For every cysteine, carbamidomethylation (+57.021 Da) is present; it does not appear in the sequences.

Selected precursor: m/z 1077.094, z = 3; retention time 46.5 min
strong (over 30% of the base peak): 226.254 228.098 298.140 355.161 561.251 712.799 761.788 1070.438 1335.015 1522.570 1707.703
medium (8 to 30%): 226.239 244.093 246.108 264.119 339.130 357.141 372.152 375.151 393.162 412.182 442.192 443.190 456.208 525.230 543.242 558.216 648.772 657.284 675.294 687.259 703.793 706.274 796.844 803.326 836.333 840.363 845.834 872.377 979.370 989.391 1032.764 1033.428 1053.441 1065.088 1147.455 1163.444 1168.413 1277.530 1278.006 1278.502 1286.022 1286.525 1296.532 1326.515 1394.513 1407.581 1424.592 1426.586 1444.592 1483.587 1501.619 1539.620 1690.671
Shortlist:
- GGEQADEGKS(+79.97)EPEQPASAEAM(+15.99)ETENPAEGST, probability 0.99
Modifications: phosphorylation on S10 and oxidation on M21 | Monoisotopic mass: 3228.2562 Da | Backbone bonds with an ion: 15 of 30 | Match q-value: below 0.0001 | Measured neutral mass: 3228.260 Da
Peak labels:
mz,ion
244.09,b3
246.11,y3-H2O
264.12,y3
298.14,int. PAE
355.16,int. PEQ
372.15,b4
375.15,y4-H2O
393.16,y4
412.18,int. ENPA
442.19,int. TENP
443.19,b5
456.21,int. PASAE
543.24,y6-H2O
558.22,b6
561.25,y6
648.77,b13-H3PO4++
657.28,y7-H2O
675.29,y7
687.26,b7
712.80,b14-H3PO4++
761.79,b14++
796.84,b16-H3PO4++
840.36,b17-H3PO4++
845.83,b16++
872.38,b9
989.39,b19++
1070.44,b11-H3PO4
1163.44,y11-H2O
1168.41,b11
1286.02,b25-H3PO4++
1286.53,b25-H3PO4++ isotope
1296.53,b13-H3PO4
1335.02,b25++
1394.51,b13
1424.59,b14-H3PO4
1483.59,b28++
1522.57,b14
1539.62,y15
1690.67,b16
1707.70,y17

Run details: The sample analysed here came from Arabidopsis thaliana. Conditions of this sample: strain: Col-0; genotype: wild type; material: root; treatment: abscisic acid (ABA); dose: 50 µM; time: 0 min; extract: phosphopeptide enrichment (HAMMOC). Digested with trypsin. Fragment spectra were generated by HCD and measured on Q Exactive.